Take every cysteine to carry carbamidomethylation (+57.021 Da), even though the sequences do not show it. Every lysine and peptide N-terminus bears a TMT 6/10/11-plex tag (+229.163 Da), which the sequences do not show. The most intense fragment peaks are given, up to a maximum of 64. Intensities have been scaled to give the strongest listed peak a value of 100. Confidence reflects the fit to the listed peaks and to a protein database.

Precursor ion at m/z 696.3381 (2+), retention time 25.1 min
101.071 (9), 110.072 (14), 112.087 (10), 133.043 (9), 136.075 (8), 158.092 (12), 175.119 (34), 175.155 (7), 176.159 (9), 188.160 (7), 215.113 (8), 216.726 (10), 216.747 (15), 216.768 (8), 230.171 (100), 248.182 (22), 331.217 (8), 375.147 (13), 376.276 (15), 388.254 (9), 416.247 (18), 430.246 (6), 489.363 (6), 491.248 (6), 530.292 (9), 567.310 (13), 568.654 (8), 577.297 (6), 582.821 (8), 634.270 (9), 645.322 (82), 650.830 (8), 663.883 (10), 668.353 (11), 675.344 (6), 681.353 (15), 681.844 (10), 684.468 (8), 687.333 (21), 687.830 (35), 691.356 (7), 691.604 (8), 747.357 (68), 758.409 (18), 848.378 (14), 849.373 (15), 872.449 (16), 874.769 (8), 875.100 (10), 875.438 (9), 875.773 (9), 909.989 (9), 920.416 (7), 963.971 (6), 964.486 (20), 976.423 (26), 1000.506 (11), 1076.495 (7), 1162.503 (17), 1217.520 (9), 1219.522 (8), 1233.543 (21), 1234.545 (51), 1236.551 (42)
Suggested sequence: WNDINQCGR
How sure: 0.99
PTMs: only the fixed ones | Monoisotopic mass: 1390.6615 Da | Precursor mass error: +0.1 ppm | From protein: ERO1-like protein alpha (Ero1a, Q8R4A1) | Protein positions: 88-96 | Peptide ends: one end was not made by the enzyme | Residues whose order the peaks leave open: C7-G8
Ion assignments:
101.071 Q immonium
112.087 R-NH3 immonium
133.043 C(cam) immonium
158.092 y1-NH3
175.119 y1
215.113 y2-NH3
230.171 intact tag
375.147 y3-NH3
388.254 a1
416.247 b1
530.292 b2
634.270 y5
645.322 b3
687.333 parent-H2O^2
687.830 parent-NH3^2
747.357 y6
758.409 b4
872.449 b5
976.423 y8
1000.506 b6

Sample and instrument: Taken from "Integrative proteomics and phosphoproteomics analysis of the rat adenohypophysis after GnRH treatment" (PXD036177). The sample derives from Rattus norvegicus. Conditions of this sample: material: adenohypophysis; multiplexed conditions: negative control and GnRH (gonadorelin) treated. Digested with trypsin. Precursors were fragmented using HCD; instrument: Q Exactive HF.